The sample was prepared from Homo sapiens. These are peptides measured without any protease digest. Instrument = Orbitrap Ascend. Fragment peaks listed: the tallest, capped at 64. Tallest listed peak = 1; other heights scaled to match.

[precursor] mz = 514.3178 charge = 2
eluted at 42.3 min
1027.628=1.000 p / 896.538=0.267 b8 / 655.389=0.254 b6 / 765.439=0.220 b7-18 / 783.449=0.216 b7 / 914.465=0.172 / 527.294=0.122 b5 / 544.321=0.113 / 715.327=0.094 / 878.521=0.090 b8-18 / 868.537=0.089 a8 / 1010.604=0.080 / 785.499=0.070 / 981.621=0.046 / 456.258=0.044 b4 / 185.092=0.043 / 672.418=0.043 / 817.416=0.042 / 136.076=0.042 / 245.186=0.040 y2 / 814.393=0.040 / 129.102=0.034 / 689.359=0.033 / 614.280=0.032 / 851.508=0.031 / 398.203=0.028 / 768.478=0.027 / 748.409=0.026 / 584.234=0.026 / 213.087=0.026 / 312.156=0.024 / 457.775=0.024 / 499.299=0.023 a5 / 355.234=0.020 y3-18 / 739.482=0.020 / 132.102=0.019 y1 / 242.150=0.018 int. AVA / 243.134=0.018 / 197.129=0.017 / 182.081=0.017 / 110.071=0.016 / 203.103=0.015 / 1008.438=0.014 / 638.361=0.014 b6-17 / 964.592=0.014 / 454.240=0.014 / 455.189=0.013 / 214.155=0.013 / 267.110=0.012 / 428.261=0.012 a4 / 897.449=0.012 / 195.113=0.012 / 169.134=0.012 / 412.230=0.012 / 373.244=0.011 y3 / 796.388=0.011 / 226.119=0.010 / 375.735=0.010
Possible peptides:
  REAVAKQLL | high, 90%
  LQREKAGLL | very low, 10%
Different peptides fit this precursor.
Mods: none
Chemical formula: C45H82N14O13
Bonds covered: 5 of 8
From protein: DNA-directed RNA polymerase I subunit RPA1 (POLR1A, O95602)
Location: 515-523
Measured neutral mass: 1026.621 Da
Order not shown by the fragments: R1-V4
Another precursor seems to contribute: DPVTSEHEL [z=2] - 213.087 (b2), 312.156 (b3), 398.203 (y3), 614.280 (y5), 715.327 (y6), 814.393 (y7)